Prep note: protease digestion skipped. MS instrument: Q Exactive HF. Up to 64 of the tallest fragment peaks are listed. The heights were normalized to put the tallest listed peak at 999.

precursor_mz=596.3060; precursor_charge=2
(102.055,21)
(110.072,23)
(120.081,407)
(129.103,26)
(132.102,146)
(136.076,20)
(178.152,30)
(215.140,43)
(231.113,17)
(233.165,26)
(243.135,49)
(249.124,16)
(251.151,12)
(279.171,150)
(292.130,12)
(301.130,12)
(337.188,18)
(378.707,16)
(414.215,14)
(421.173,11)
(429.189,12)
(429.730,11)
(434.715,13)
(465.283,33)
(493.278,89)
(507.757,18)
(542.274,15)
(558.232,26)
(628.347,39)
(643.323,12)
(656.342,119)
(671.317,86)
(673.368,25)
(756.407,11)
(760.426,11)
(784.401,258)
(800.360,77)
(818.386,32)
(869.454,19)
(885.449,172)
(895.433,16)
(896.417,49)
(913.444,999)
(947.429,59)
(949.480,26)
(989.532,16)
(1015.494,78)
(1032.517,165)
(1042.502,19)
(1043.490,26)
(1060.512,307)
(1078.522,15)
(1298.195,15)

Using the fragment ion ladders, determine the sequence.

Neutral mass 1190.597 Da (precursor m/z 596.3060, 2+).

y ladder as read from the C-terminus, with water plus a proton (19.018) as the base:
y1 132.102: +113.084 = L/I
y2 279.171: +147.069 = F
y? 949.480: +670.309 = an unresolved gap
y? 1078.522: +129.042 = E
Spacing between the final y ion and MH+: 113.08 = L/I

b series, read from the N-terminus, starting from a proton (1.007):
b2 243.135: +242.128 = a mass that would fit E + L/I, or K + N
b4 493.278: +250.143 = a mass that would fit H + L/I
b5 656.342: +163.064 = Y
b6 784.401: +128.059 = Q
b7 913.444: +129.043 = E
b8 1060.512: +147.068 = F
End of the b ladder to MH+ - H2O: 113.08 = L/I

Partial sequence: LE[250.143]YQEFL. Any L could be I.

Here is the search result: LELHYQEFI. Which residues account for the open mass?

- LH: calculated 250.143, observed 250.143
Whole peptide: calculated 1190.597 Da, measured 1190.597.

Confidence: 0.99
Matched peaks: 132.10: y1; 279.17: y2; 949.48: y7; 1078.52: y8; 243.14: b2; 493.28: b4; 656.34: b5; 784.40: b6; 913.44: b7; 1060.51: b8; 818.39: y6-H2O; 895.43: b7-H2O; 896.42: b7-NH3; 1042.50: b8-H2O; 1043.49: b8-NH3; 215.14: a2; 465.28: a4; 628.35: a5; 756.41: a6; 885.45: a7; 1032.52: a8; 251.15: LH internal; 292.13: YQ internal; 301.13: HY internal; 414.22: LHY internal; 421.17: YQE internal; 429.19: HYQ internal; 542.27: LHYQ internal; 558.23: HYQE internal; 102.06: Imm-E; 110.07: Imm-H; 120.08: Imm-F; 136.08: Imm-Y